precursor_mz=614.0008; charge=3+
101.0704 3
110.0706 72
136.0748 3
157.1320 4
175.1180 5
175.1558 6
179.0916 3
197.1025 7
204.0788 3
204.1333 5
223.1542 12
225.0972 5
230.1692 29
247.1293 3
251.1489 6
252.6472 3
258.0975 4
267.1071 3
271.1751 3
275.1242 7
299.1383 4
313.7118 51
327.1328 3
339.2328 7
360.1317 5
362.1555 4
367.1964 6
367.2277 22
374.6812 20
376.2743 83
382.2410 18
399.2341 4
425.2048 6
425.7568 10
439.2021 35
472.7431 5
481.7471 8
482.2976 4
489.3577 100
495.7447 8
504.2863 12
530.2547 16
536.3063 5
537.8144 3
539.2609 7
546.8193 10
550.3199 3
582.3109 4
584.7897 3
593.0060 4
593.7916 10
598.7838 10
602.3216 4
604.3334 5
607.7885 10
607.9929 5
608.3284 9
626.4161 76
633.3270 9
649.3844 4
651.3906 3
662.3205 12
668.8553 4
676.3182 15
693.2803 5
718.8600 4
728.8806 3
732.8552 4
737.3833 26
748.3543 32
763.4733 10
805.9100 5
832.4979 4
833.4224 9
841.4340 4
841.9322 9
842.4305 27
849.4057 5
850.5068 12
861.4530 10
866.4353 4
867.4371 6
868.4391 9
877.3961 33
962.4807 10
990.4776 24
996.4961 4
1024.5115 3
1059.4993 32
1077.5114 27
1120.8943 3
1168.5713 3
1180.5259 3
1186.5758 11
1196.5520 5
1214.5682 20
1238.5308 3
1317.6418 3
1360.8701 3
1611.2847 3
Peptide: (+229.16)-HHEDEISHHIK(+229.16) (confidence 0.99)
Monoisotopic mass: 1838.9793 Da
Error: +0.7 ppm
Bonds covered: 10 of 10
Neutral mass: 1838.981 Da
Residues whose order the peaks leave open: none
Interpreted peaks:
489.3577	y2
376.2743	y1
626.4161	y3
110.0706	imm. H
313.7118	y3²⁺
439.2021	b5²⁺
877.3961	b5
1059.4993	b7-H2O
748.3543	b4
230.1692	intact tag
1077.5114	b7
737.3833	y10²⁺
990.4776	b6
367.2277	b1
1214.5682	b8
374.6812	b4²⁺
382.2410	y4²⁺
530.2547	b7-H2O²⁺
676.3182	b9²⁺
850.5068	y5
223.1542	HI-CO internal
504.2863	b2
1186.5758	a8
598.7838	b8-H2O²⁺
962.4807	a6
607.7885	b8²⁺
425.7568	y5²⁺
763.4733	y4
546.8193	y7²⁺
608.3284	prec-NH3³⁺
633.3270	b3
495.7447	b6²⁺
275.1242	HH internal
539.2609	b7²⁺
339.2328	a1
197.1025	SH-CO internal
251.1489	HI internal
607.9929	prec-H2O³⁺
1196.5520	b8-H2O
225.0972	SH internal
604.3334	y8²⁺
849.4057	a5
362.1555	SHH internal
482.2976	y6²⁺
668.8553	y9²⁺
832.4979	y5-H2O
732.8552	b10²⁺
537.8144	y7-H2O²⁺
267.1071	HE internal
247.1293	HH-CO internal
252.6472	b2²⁺

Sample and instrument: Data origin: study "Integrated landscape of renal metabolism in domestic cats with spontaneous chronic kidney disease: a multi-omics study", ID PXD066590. Sample: Felis catus. Experimental condition: material: kidney cortex. Digest: trypsin. The measurements were made on Orbitrap Fusion Lumos.